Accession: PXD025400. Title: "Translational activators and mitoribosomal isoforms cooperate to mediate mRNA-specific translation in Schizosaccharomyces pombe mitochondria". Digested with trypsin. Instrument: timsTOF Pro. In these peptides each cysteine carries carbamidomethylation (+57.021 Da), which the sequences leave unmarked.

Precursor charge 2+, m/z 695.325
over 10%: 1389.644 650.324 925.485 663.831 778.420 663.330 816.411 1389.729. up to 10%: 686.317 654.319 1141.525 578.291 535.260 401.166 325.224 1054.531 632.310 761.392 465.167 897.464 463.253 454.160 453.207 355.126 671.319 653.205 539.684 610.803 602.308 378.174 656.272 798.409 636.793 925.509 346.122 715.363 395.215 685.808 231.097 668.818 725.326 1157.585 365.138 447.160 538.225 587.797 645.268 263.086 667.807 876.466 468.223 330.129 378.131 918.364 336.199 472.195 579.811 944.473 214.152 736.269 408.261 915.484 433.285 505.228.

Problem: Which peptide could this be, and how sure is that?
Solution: SM[+15.9949]TEFKPQSYR
Match probability: 0.99

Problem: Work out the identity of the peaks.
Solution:
- y(5), 650.324
- y(6), 778.420
- y(7), 925.485
- y(7)(2+), 463.253
- y(8), 1054.531
- y(9)(2+), 578.291
- b(4), 465.167
- y(4)-18, 535.260
- y(5)-18, 632.310
- y(6)-17, 761.392
- b(4)-64, 401.166
- b(4)-18, 447.160
- prec-64(2+), 663.330
- prec-18(2+), 686.317
- prec, 1389.644
- M[+15.9949]TE internal, 378.131
- prec-64(2+) isotope, 663.831

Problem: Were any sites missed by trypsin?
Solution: Count: 0.

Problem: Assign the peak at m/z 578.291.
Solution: m/z 578.291 is labelled y(9)(2+), which refers to the last 9 residues (TEFKPQSYR), charge 2+.